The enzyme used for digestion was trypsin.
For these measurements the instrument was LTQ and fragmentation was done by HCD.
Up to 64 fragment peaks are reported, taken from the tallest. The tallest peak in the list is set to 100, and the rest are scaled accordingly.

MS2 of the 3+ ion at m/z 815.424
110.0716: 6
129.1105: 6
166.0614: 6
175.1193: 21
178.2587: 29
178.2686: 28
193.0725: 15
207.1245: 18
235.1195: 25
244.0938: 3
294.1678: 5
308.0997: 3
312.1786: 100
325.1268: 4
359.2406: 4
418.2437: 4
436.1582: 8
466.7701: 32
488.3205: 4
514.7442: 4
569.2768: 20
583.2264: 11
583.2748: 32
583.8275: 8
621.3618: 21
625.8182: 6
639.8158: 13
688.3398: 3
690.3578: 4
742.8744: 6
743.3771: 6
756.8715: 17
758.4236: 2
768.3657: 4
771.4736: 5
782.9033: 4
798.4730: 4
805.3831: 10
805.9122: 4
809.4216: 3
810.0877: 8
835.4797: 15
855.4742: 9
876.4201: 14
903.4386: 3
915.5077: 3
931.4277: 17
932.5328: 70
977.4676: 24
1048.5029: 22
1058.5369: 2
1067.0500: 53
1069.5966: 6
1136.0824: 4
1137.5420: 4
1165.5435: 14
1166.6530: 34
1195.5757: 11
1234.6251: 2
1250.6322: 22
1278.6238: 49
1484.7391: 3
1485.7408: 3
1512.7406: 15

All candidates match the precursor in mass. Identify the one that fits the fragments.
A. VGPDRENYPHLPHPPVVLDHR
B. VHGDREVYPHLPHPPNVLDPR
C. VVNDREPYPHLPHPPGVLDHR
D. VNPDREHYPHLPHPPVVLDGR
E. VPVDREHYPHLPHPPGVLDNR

Option A: VGPDRENYPHLPHPPVVLDHR.

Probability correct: 99%
Peak annotations: y1 175.1193 | y2 312.1786 | y7 835.4797 | y7^2+ 418.2437 | y8 932.5328 | y8^2+ 466.7701 | y9 1069.5966 | y10 1166.6530 | y10^2+ 583.8275 | b7 768.3657 | b8 931.4277 | b9^2+ 514.7442 | b10 1165.5435 | b10^2+ 583.2748 | b11 1278.6238 | b11^2+ 639.8158 | b12^2+ 688.3398 | b13 1512.7406 | b13^2+ 756.8715 | b19^2+ 1067.0500 | y2-H2O 294.1678 | y8-NH3 915.5077 | y19-NH3^2+ 1136.0824 | b19-NH3^2+ 1058.5369 | a8 903.4386 | a10 1137.5420 | a11 1250.6322 | a13 1484.7391 | precursor-H2O^3+ 809.4216 | int. PH-CO 207.1245 | int. PH 235.1195 | int. EN 244.0938 | int. PPVVLD 621.3618 | H immonium 110.0716 | a13 13C 1485.7408